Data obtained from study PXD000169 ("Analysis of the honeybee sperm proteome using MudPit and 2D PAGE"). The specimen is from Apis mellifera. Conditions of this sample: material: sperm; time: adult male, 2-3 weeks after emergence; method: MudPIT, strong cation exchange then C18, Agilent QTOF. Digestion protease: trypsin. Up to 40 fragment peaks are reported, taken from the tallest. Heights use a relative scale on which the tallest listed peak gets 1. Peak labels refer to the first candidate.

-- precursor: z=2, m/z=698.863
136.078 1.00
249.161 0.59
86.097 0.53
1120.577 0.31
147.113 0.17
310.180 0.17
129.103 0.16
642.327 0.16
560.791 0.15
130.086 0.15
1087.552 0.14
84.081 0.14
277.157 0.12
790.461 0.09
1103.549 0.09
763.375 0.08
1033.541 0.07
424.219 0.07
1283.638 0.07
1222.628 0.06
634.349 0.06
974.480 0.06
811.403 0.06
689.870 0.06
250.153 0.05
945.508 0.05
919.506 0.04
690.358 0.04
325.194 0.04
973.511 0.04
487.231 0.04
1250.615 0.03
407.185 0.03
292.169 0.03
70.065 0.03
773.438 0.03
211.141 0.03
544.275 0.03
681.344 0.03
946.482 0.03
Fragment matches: 70.065 (Imm-P); 84.081 (Imm-K-NH3); 86.097 (Imm-L/I); 129.103 (y1-H2O+); 130.086 (y1-NH3+); 136.078 (Imm-Y); 147.113 (y1+); 211.141 (int PL); 249.161 (a2+); 277.157 (b2+); 292.169 (y2-H2O+); 310.180 (y2+); 424.219 (y3+); 487.231 (int SNER); 544.275 (b9++); 560.791 (y9++); 634.349 (y5+); 642.327 (y10++); 689.870 (precursor-H2O++); 690.358 (precursor-NH3++); 763.375 (b6+); 773.438 (y6-NH3+); 790.461 (y6+); 919.506 (y7+); 945.508 (a8+); 973.511 (b8+); 1033.541 (y8+); 1087.552 (b9+); 1103.549 (y9-NH3+); 1120.577 (y9+); 1222.628 (a10+); 1250.615 (b10+); 1283.638 (y10+)
Candidate: LYSNERPLNYK, probability 99%
PTMs: none; Formula: C63H97N17O19; From protein: Multiple inositol polyphosphate phosphatase 1 (100578307, A0A7M7G9X0); Organism: Apis mellifera; Neutral mass: 1395.711 Da; Order not shown by the fragments: P7-L8